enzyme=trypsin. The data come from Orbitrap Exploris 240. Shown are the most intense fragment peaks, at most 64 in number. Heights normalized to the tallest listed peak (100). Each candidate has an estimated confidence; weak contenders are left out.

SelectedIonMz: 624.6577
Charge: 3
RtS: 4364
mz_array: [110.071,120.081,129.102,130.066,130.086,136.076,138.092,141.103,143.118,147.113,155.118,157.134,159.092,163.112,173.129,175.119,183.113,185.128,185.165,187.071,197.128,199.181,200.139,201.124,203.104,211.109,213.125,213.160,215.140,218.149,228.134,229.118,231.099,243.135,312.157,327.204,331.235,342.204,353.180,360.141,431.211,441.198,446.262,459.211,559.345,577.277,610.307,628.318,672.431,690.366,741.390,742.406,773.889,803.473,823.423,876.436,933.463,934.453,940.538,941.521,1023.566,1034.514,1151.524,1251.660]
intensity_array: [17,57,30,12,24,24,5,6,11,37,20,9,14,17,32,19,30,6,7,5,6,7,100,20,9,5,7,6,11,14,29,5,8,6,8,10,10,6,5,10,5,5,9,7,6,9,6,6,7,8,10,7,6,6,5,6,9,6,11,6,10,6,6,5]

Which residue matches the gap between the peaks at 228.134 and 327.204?
The difference is 99.070, which corresponds to valine (V), residue mass 99.068.

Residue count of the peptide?
The peptide is 16 residues long.

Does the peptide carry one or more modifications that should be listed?
Yes. What should be reported: oxidation on M8.

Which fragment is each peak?
147.113 is y1 | 218.149 is y2 | 331.235 is y3 | 446.262 is y4 | 559.345 is y5 | 672.431 is y6 | 803.473 is y7 | 940.538 is y8 | 228.134 is b2 | 327.204 is b3 | 129.102 is y1-H2O | 130.086 is y1-NH3 | 201.124 is y2-NH3 | 1023.566 is y9-CH4SO | 211.109 is b2-NH3 | 200.139 is a2 | 342.204 is LLD internal | 360.141 is TEE internal | 459.211 is VTEE internal | 110.071 is H immonium

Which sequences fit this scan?
NLVTEEVM[Oxidation]HMLLDLAK
Estimated probability: 98%

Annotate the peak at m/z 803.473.
Peak at m/z 803.473, assigned y7: the last 7 residues (MLLDLAK), charge 1+.

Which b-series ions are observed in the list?
b2 and b3.

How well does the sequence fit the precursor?
The error is -1.1 ppm, given a calculated m/z of 624.6584.

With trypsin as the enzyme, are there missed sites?
No.